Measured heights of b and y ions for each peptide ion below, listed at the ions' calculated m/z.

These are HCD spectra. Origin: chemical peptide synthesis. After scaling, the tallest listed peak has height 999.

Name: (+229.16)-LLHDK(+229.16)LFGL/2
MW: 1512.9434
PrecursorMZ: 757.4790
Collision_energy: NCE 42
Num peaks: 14
189.123 10 y2+
343.254 999 b1+
456.338 539 b2+
529.813 30 y7++
533.345 280 b5++
589.887 130 b6++
593.397 160 b3+
663.421 70 b7++
691.932 30 b8++
708.424 490 b4+
806.534 250 y5+
921.561 140 y6+
1058.620 110 y7+
1171.704 90 y8+

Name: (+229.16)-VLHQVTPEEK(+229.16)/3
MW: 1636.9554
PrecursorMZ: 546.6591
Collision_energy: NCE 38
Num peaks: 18
290.194 190 b3++
329.239 170 b1+
354.224 999 b4++
366.210 200 y4++
376.276 240 y1+
403.758 110 b5++
416.734 20 y5++
442.323 490 b2+
454.282 20 b6++
505.318 270 y2+
579.382 619 b3+
634.361 190 y3+
707.440 100 b4+
731.414 629 y4+
806.509 30 b5+
832.461 140 y5+
907.556 10 b6+
931.530 30 y6+

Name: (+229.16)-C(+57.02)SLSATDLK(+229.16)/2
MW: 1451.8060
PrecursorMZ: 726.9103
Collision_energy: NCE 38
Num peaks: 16
376.276 440 y1+
390.201 350 b1+
477.233 340 b2+
489.360 999 y2+
590.317 270 b3+
604.387 120 y3+
677.349 280 b4+
705.434 180 y4+
748.386 170 b5+
776.472 120 y5+
849.434 80 b6+
863.504 240 y6+
964.461 519 b7+
976.588 100 y7+
1063.620 130 y8+
1077.545 90 b8+

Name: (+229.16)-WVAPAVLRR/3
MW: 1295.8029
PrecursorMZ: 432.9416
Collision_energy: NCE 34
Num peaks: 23
166.114 20 y2++
175.119 999 y1+
222.656 70 y3++
272.190 110 y4++
307.708 20 y5++
331.220 90 y2+
356.235 549 y6++
391.753 160 y7++
416.250 490 b1+
441.288 200 y8++
444.304 220 y3+
515.318 839 b2+
543.373 110 y4+
561.853 140 b8++
586.355 769 b3+
614.410 90 y5+
683.408 10 b4+
711.462 190 y6+
754.445 160 b5+
782.500 60 y7+
853.513 40 b6+
881.568 40 y8+
966.597 20 b7+

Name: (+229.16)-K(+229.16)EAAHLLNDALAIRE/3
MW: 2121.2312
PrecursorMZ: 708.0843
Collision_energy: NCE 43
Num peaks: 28
148.060 20 y1+
294.218 60 b1++
304.162 80 y2+
358.739 430 b2++
394.258 509 b3++
417.246 40 y3+
429.776 569 b4++
488.283 80 y4+
498.306 999 b5++
554.848 200 b6++
587.428 100 b1+
601.367 70 y5+
611.390 60 b7++
668.411 30 b8++
672.404 569 y6+
716.471 160 b2+
725.925 150 b9++
761.443 50 b10++
787.508 180 b3+
817.985 20 b11++
858.545 240 b4+
901.474 140 y8+
995.604 30 b5+
1014.558 200 y9+
1127.642 110 y10+
1264.701 30 y11+
1406.775 10 y13+
1535.818 10 y14+

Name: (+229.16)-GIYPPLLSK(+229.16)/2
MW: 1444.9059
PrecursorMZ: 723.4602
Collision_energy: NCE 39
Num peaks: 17
287.192 460 b1+
376.276 260 y1+
393.768 60 y5++
400.276 999 b2+
442.294 290 y6++
463.308 380 y2+
563.339 959 b3+
576.392 270 y3+
660.392 80 b4+
689.476 100 y4+
786.529 400 y5+
870.529 90 b6+
883.581 989 y6+
983.613 60 b7+
1046.645 150 y7+
1070.645 20 b8+
1159.729 10 y8+

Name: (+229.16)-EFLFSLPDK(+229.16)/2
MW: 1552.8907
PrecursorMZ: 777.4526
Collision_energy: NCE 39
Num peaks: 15
359.213 509 b1+
376.276 969 y1+
491.303 70 y2+
506.281 500 b2+
588.355 999 y3+
619.365 490 b3+
701.440 160 y4+
766.434 310 b4+
788.472 220 y5+
853.466 430 b5+
935.540 200 y6+
966.550 220 b6+
1048.624 80 y7+
1178.630 70 b8+
1195.692 60 y8+

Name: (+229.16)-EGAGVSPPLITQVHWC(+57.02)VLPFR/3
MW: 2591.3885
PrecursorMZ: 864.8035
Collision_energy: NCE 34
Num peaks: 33
175.119 130 y1+
322.187 20 y2+
359.213 90 b1+
416.234 40 b2+
419.240 270 y3+
487.271 80 b3+
532.324 130 y4+
544.293 220 b4+
557.784 230 y8++
607.319 30 y9++
631.393 100 y5+
643.361 430 b5+
721.872 90 y11++
730.393 999 b6+
791.423 340 y6+
808.454 120 b14++
827.446 30 b7+
932.009 160 y15++
977.503 589 y7+
981.509 90 b16++
1031.043 60 b17++
1037.583 330 b9+
1087.585 70 b18++
1114.562 609 y8+
1150.667 140 b10+
1213.630 200 y9+
1251.715 90 b11+
1341.688 140 y10+
1379.773 60 b12+
1442.736 320 y11+
1478.842 90 b13+
1555.820 70 y12+
1765.957 40 y14+

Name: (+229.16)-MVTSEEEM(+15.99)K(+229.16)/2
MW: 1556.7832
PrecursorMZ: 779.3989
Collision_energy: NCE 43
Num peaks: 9
361.211 999 b1+
376.276 400 y1+
460.279 430 b2+
523.311 10 y2+
561.327 250 b3+
648.359 140 b4+
777.401 200 b5+
906.444 200 b6+
1035.487 160 b7+

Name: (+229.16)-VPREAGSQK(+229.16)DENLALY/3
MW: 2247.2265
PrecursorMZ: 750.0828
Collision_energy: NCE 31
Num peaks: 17
182.081 881 y1+
291.700 235 b3++
295.165 999 y2+
329.239 999 b1+
356.221 235 b4++
391.740 59 b5++
420.250 59 b6++
463.766 59 b7++
527.796 59 b8++
706.425 59 b9++
763.938 470 b10++
828.459 118 b11++
885.481 646 b12++
942.023 470 b13++
960.505 294 y15++
977.542 764 b14++
1034.084 118 b15++